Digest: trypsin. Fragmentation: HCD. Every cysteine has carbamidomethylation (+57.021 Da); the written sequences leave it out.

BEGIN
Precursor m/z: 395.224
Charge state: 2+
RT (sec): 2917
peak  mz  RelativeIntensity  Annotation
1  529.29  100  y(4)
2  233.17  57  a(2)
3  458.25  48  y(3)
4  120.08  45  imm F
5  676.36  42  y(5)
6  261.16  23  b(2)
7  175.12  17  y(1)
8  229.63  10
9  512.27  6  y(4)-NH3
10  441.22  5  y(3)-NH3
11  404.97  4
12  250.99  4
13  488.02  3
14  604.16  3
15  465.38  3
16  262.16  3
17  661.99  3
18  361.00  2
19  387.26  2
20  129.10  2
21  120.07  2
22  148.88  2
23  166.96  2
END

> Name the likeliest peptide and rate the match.
LFAPWR - highly likely, 95%